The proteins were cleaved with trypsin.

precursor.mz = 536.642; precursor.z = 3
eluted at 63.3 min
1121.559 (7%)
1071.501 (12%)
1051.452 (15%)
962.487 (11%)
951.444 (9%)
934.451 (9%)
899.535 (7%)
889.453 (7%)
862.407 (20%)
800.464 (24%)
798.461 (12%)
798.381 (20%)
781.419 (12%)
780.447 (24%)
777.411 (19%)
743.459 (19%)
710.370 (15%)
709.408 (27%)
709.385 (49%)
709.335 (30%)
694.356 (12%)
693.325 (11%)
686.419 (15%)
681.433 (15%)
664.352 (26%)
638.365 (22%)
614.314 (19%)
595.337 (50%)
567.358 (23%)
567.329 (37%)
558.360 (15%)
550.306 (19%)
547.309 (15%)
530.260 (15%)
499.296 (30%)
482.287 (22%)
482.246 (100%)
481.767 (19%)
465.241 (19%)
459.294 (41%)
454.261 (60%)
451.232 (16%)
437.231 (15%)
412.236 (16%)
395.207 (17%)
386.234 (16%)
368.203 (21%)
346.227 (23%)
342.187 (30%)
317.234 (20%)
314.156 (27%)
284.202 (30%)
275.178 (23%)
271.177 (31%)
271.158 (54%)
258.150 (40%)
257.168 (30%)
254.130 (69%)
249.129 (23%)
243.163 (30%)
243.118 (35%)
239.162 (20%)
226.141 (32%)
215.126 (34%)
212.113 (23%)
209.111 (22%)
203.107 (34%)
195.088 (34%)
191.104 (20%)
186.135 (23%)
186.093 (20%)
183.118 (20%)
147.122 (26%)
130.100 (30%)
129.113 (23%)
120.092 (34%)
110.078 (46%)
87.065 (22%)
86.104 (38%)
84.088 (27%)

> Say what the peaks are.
{"a1": 129.113, "b2-NH3": 254.130, "y2-NH3": 258.150, "b3": 368.203, "y4": 459.294, "b4": 482.246, "y5": 558.360, "b5": 595.337, "y7": 686.419, "b6": 709.385, "y9": 800.464, "y10": 899.535, "b10-NH3": 962.487}

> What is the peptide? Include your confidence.
RNPNINVGGGAVIAQK - 0.99

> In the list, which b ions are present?
b3, b4, b5 and b6.

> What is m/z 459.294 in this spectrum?
m/z 459.294 is identified as y4, representing the last 4 residues (IAQK), charge 1+.